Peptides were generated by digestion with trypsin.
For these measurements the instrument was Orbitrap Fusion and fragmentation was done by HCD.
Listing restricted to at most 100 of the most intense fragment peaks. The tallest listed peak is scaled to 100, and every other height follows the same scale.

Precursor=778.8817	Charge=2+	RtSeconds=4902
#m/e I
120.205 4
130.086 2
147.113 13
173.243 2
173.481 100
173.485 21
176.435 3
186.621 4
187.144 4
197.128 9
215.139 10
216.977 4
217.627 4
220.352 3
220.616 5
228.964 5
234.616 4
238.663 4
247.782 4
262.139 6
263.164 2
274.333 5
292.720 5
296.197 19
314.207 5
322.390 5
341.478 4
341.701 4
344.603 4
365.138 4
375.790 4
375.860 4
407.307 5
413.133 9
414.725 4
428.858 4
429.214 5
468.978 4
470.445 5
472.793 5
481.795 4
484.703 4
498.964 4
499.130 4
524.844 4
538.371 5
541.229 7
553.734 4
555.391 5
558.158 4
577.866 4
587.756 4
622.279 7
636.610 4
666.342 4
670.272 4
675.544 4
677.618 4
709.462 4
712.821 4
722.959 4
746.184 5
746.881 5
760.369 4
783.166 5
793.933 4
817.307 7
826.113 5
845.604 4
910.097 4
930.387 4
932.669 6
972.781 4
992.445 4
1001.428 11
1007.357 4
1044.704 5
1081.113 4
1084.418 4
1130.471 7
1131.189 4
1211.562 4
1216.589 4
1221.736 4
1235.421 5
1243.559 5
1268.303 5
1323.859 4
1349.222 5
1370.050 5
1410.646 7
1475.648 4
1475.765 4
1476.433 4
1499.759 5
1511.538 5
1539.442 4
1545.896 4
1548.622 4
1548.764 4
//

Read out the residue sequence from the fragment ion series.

The 2+ precursor at m/z 778.8817 corresponds to a neutral mass of 1555.749 Da.

The y series goes from the C-terminus, and its starting value is water plus a proton (19.018):
y1 147.113: +128.095 = K
y2 262.139: +115.026 = D
y3 413.133: +150.994 = C(+47.98)
y4 541.229: +128.096 = K
y5 670.272: +129.043 = E
y6 817.307: +147.035 = M(+15.99)
y7 930.387: +113.080 = L/I
y8 1001.428: +71.041 = A
y9 1130.471: +129.043 = E
y10 1243.559: +113.088 = L/I
Going from the last y ion to the whole peptide (MH+): 313.20 = unidentified residues

From the N-terminus, the b series, with one proton (1.007) as its origin:
b2 215.139: +214.132 = possibly L/I + T (order not shown)
b3 314.207: +99.068 = V
b ion 1410.646: +1096.439 = unidentified residues
The whole peptide (MH+ - H2O) lies 128.10 above the last b ion, matching K

The steps fix <gap 214.132>VLEALM[Oxidation]EKC[Trioxidation]DK, where a mass stands for residues that they leave open. I and L are not distinguished.

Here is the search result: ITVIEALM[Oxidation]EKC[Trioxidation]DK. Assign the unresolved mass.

Gap 214.132 -> IT (214.132)
Its calculated mass is 1555.747 Da, and the precursor gives 1555.749.

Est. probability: 90%
Peak labels: 147.11 = y1 +K, 262.14 = y2 +D, 413.13 = y3 +C[Trioxidation], 541.23 = y4 +K, 670.27 = y5 +E, 817.31 = y6 +M[Oxidation], 930.39 = y7 +L, 1001.43 = y8 +A, 1130.47 = y9 +E, 1243.56 = y10 +I, 622.28 = y10++, 215.14 = b2 +IT, 314.21 = b3 +V, 1410.65 = b12, 130.09 = y1-NH3, 197.13 = b2-H2O, 296.20 = b3-H2O, 187.14 = a2, 746.88 = p-CH4SO++